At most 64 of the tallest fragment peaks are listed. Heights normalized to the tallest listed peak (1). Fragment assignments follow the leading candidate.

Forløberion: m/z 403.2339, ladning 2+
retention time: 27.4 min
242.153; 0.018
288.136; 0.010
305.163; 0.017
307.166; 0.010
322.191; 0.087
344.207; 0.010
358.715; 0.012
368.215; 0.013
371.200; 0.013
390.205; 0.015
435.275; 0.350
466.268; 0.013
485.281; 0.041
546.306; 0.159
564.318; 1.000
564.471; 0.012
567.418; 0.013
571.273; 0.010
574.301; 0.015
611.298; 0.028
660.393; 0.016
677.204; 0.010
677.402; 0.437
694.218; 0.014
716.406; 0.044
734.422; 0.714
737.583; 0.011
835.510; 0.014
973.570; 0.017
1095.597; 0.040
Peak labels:
y2-17	305.163
y2	322.191
y6-18^2	358.715
y3	435.275
b5-18	466.268
y5	677.402
y6-18	716.406
y6	734.422
Possible sequences:
#1 AGELLFR | 45%
#2 AGLERFL | 20%
More than one sequence is compatible with the scan.

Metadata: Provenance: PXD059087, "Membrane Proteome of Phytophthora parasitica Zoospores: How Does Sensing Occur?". The sample was sourced from Phytophthora nicotianae. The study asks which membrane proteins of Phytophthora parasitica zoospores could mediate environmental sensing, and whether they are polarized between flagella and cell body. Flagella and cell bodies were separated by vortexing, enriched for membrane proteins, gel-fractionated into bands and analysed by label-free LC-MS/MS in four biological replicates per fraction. Experimental condition: material: zoospore flagella membrane fraction; time: zoospore stage; medium: V8 liquid medium, then 2% water agar for 7 days, zoospores released in water; extract: membrane-enriched (Mem-PER), SDS-PAGE gel band in-gel tryptic digest. The digestion used trypsin. Instrument: timsTOF Pro.